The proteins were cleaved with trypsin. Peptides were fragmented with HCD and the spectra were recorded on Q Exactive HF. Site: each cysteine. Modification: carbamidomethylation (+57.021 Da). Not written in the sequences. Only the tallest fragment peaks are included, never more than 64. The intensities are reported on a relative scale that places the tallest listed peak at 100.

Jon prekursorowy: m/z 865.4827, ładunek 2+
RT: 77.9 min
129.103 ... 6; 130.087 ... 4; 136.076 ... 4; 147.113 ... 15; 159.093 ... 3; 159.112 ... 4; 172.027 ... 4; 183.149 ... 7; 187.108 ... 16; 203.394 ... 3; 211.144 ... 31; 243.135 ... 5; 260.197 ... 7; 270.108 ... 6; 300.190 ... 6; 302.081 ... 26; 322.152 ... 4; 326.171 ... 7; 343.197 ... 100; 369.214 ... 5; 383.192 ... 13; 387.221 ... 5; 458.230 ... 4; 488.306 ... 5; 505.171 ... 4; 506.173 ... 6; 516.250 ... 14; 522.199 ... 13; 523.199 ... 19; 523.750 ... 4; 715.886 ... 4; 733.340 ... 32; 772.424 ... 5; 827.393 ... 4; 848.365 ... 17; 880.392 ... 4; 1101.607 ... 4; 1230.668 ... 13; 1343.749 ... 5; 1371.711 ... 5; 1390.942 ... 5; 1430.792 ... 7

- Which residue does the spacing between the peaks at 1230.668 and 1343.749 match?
  gap=113.081; residue=leucine or isoleucine (L/I); residue mass=113.084

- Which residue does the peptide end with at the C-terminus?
  K, that is, lysine.

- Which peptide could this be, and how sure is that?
  SVLSLEDEKQIEVIK, 99%

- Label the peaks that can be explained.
  129.103 [y(1)-H2O+]; 130.087 [y(1)-NH3+]; 147.113 [y(1)+]; 159.112 [a(2)+]; 187.108 [b(2)+]; 260.197 [y(2)+]; 300.190 [b(3)+]; 369.214 [b(4)-H2O+]; 387.221 [b(4)+]; 488.306 [y(4)+]; 715.886 [y(12)++]; 772.424 [y(13)++]; 1101.607 [y(9)+]; 1230.668 [y(10)+]; 1343.749 [y(11)+]; 1371.711 [b(12)+]; 1430.792 [y(12)+]